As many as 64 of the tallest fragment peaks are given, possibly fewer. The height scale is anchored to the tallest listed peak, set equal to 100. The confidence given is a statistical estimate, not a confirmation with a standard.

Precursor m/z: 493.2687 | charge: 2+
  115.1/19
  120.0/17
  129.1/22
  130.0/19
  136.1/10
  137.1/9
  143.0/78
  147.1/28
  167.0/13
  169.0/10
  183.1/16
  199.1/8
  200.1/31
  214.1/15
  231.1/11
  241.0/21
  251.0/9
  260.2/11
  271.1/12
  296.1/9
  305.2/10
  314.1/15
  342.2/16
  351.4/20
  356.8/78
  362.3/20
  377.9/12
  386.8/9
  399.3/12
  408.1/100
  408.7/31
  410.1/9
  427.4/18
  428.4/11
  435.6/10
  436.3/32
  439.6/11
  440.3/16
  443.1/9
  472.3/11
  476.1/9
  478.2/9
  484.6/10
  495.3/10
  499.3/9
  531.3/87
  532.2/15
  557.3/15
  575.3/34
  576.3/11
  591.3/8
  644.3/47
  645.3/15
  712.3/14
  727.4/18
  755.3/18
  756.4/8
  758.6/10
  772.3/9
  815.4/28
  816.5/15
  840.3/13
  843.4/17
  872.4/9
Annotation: 147.1 = y1 +K, 305.2 = y3 +SA, 531.3 = y5 +PE, 644.3 = y6 +I, 772.3 = y7 +Q, 386.8 = y7²⁺, 843.4 = y8 +A, 143.0 = b2 +AA, 214.1 = b3 +A, 342.2 = b4 +Q, 129.1 = y1-H2O, 200.1 = y2-H2O, 755.3 = y7-NH3, 115.1 = a2, 532.2 = y5 M+1, 645.3 = y6 M+1, 756.4 = y7-NH3 M+1
Proposed peptide: AAAQIPESAK, probability 0.99
Formula: C42H72N12O15 | Matched intensity: 35% | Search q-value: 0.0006 | Species: Saccharomyces cerevisiae | Residues whose order the peaks leave open: P6-E7, S8-A9

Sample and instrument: The sample was sourced from Saccharomyces cerevisiae. Conditions of this sample: material: chromatin fraction. Proteolysis was carried out with trypsin. The spectra come from Orbitrap Fusion, and fragmentation was by HCD. The fragment scans are low resolution (about ±0.5 m/z).